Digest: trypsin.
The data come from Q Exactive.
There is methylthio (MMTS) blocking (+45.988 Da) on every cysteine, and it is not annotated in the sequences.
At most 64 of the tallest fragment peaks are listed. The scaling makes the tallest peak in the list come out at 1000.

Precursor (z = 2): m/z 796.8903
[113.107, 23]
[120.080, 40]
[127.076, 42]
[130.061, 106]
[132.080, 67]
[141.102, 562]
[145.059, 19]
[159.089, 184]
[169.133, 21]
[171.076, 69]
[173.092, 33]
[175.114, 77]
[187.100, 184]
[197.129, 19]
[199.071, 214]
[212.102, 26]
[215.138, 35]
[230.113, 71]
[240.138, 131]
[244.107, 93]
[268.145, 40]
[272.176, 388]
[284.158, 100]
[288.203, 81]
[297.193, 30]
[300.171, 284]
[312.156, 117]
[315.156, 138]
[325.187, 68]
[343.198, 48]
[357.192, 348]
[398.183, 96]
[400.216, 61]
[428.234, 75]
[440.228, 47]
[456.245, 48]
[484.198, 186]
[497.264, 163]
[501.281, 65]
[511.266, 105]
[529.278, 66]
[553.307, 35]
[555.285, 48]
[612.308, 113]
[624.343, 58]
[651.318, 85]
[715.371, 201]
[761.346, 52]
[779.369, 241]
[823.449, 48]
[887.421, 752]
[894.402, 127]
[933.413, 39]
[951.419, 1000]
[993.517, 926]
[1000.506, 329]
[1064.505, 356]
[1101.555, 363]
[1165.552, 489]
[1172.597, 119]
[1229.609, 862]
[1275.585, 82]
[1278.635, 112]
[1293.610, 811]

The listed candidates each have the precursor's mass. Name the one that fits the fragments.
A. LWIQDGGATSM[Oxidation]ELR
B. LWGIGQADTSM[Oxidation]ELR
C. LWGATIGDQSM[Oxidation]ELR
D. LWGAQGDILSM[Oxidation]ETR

Choose C, LWGATIGDQSM[Oxidation]ELR. Tally of matched b and y ions: 4 for A, 5 for B, 12 for C and 5 for D.

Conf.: 0.99
Interpreted peaks: 951.42 = y8, 1229.61 = y12-CH4SO, 1293.61 = y12, 887.42 = y8-CH4SO, 1165.55 = y10, 272.18 = a2, 1101.56 = y10-CH4SO, 1064.51 = y9, 357.19 = b3, 1000.51 = y9-CH4SO, 300.17 = b2, 779.37 = y6, 715.37 = y6-CH4SO, 159.09 = immonium W, 894.40 = y7, 1172.60 = y11-CH4SO, 511.27 = b5-H2O, 244.11 = int. WG, 651.32 = y5, 288.20 = y2, 428.23 = b4, 230.11 = int. GAT, 529.28 = b5, 501.28 = a5, 400.22 = y3-NH3, 624.34 = b6-H2O, 343.20 = int. GATI, 933.41 = y8-H2O, 215.14 = int. TI, 173.09 = int. AT, 212.10 = int. GAT-H2O, 197.13 = int. TI-H2O